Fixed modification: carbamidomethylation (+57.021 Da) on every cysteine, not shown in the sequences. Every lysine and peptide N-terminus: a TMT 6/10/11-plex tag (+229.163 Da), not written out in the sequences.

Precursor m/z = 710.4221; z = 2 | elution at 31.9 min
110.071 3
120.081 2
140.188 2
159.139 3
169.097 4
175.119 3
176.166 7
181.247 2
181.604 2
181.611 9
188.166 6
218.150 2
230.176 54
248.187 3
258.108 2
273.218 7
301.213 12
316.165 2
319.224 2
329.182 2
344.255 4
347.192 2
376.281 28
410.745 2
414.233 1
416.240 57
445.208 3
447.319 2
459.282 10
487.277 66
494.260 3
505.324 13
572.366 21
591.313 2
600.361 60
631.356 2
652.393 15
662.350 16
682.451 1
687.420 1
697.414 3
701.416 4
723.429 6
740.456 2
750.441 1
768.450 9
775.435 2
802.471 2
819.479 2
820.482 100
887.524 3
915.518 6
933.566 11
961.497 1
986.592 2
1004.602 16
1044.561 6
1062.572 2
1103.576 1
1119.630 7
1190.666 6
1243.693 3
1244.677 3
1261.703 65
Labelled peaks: immonium F at 120.081; internal-PA at 169.097; a_1 at 273.218; b_1 at 301.213; internal-PAF at 316.165; y_1 at 376.281; y_5^2 at 410.745; b_2 at 416.240; internal-PAFE at 445.208; a_3 at 459.282; b_3 at 487.277; y_2 at 505.324; a_4 at 572.366; b_4 at 600.361; y_3 at 652.393; b_5 at 697.414; prec-18^2 at 701.416; y_4 at 723.429; a_6 at 740.456; b_6-18 at 750.441; b_6 at 768.450; y_5-18 at 802.471; y_5 at 820.482; a_7 at 887.524; b_7 at 915.518; y_6 at 933.566; y_7-18 at 986.592; y_7 at 1004.602; b_8 at 1044.561; y_8 at 1119.630
Leading candidate: ADALPAFEK
Posterior probability: 0.99
Not ruled out: none found
Mods: only the fixed ones
Precursor mass error: +8.5 ppm
Intensity explained: 68%
Bond coverage: 8 of 8
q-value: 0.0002
Source protein: Glycine betaine-binding protein YehZ (yehZ, P33362)

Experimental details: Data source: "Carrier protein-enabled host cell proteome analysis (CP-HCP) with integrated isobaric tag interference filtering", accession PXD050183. The sample originates from Escherichia coli. Experimental condition: strain: DH5-alpha; material: cell lysate digest; medium: LB broth. Digestion: trypsin. For these measurements the instrument was Orbitrap Fusion and fragmentation was done by HCD.